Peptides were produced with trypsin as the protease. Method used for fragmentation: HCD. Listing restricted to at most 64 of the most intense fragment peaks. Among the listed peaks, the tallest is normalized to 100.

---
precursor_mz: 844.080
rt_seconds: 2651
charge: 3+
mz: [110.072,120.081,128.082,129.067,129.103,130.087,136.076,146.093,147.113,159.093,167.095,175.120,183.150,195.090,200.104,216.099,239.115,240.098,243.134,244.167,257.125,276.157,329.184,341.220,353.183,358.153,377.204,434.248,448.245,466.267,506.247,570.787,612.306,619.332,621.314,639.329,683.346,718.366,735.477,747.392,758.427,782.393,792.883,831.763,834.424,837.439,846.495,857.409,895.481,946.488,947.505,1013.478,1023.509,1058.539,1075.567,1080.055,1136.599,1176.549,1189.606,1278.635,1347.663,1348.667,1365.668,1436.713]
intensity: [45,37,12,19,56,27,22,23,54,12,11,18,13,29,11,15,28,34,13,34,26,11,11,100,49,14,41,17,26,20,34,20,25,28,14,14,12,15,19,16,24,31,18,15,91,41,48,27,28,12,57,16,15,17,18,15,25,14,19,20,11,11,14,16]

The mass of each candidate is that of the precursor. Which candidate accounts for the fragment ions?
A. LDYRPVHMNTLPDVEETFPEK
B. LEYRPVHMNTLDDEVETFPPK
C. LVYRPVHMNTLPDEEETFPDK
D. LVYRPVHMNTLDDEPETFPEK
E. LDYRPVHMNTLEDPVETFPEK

Candidate B. Counting the matched b and y ions gives 3 for A, 13 for B, 1 for C, 3 for D and 5 for E.

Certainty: almost certain, 99%
What each peak is: 341.220 (y3); 129.103 (y1-H2O); 147.113 (y1); 110.072 (imm H); 120.081 (imm F); 244.167 (y2); 895.481 (b7); 130.087 (y1-NH3); 857.409 (b14^2+); 448.245 (b7^2+); 612.306 (b10-H2O^2+); 758.427 (b6); 136.076 (imm Y); 570.787 (b9^2+); 792.883 (b13^2+); 1013.478 (b17-NH3^2+); 621.314 (b10^2+); 1176.549 (y10); 243.134 (b2); 946.488 (y8); 329.184 (NTL internal)